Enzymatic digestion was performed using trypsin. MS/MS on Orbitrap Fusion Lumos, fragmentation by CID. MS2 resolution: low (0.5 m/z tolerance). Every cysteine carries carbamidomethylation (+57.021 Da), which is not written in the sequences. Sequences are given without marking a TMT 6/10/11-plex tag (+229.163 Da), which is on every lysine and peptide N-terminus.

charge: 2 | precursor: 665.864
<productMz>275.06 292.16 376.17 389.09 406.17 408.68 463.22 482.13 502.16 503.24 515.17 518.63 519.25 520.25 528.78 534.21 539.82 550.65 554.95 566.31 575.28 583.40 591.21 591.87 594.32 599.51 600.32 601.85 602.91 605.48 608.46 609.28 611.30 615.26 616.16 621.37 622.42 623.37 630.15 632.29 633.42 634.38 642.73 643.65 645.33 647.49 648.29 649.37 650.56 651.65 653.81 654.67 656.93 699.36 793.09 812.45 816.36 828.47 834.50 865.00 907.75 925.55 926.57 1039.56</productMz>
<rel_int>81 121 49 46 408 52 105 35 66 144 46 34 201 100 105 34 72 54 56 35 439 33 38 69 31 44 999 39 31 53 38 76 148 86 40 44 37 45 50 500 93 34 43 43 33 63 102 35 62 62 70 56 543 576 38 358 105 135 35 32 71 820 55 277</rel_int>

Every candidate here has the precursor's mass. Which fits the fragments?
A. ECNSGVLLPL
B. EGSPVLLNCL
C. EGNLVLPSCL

B. How many b and y ions match? 4 for A, 11 for B and 3 for C.

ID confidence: confident
Matched peaks: [(275.06, "y2-NH3"), (292.16, "y2"), (406.17, "y3"), (503.24, "b3"), (519.25, "y4"), (600.32, "b4"), (615.26, "y5-NH3"), (616.16, "y5-NH3 isotope"), (632.29, "y5"), (633.42, "y5 isotope"), (656.93, "precursor-H2O^2+"), (699.36, "b5"), (812.45, "b6"), (828.47, "y7"), (925.55, "b7"), (926.57, "b7 isotope"), (1039.56, "b8")]